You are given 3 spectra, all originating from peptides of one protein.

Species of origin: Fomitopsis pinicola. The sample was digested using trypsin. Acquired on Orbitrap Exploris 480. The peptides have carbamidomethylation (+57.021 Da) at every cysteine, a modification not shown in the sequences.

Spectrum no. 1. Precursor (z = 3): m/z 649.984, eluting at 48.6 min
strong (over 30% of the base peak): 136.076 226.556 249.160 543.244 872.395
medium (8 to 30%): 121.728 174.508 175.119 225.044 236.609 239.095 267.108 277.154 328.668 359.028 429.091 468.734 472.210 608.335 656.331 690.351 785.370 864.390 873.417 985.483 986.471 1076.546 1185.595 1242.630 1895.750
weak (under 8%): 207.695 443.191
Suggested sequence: YLYEHGTVISELAHCR 99%
Peak assignments:
175.12 y1+
472.21 y3+
236.61 y3++
543.24 y4+
656.33 y5+
328.67 y5++
785.37 y6+
872.40 y7+
985.48 y8+
1185.60 y10+
1242.63 y11+
690.35 y12++
277.15 b2+
864.39 b7+
1076.55 b9+
249.16 a2+
267.11 internal EH
136.08 imm Y

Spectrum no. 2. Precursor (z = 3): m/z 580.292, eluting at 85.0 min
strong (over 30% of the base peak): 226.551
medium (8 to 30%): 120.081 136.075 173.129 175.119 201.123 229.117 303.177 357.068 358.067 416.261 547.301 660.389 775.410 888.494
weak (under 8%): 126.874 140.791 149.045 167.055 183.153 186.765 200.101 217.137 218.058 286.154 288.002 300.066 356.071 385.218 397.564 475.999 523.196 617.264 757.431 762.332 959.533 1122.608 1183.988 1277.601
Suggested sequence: SIGCAQYALDLMIQR 99%
Peak assignments:
175.12 y1+
303.18 y2+
416.26 y3+
547.30 y4+
660.39 y5+
775.41 y6+
888.49 y7+
959.53 y8+
1122.61 y9+
201.12 b2+
617.26 b6+
286.15 y2-NH3+
762.33 b7-H2O+
173.13 a2+
200.10 internal AQ
218.06 internal GC
229.12 internal LD
523.20 internal CAQY
136.08 imm Y

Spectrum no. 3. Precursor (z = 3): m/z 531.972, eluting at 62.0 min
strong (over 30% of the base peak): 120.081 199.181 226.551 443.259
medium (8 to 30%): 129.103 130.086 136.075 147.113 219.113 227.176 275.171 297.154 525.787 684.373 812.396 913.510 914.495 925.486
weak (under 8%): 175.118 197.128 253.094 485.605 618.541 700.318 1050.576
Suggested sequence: LIAFVHDEILPAQK 99%
Peak assignments:
147.11 y1+
275.17 y2+
443.26 y4+
913.51 y8+
1050.58 y9+
525.79 y9++
684.37 y12++
227.18 b2+
925.49 b8+
129.10 y1-H2O+
130.09 y1-NH3+
199.18 a2+
219.11 internal AF
253.09 internal HD
120.08 imm F

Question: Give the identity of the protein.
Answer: Acyl-CoA dehydrogenase NM domain-like protein (FOMPIDRAFT_1022729, S8FX83, Fomitopsis schrenkii).

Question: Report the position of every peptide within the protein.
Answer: LIAFVHDEILPAQK (33-46), SIGCAQYALDLMIQR (291-305), YLYEHGTVISELAHCR (317-332).

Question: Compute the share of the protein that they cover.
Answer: They account for 45 of the protein's 453 residues (10%).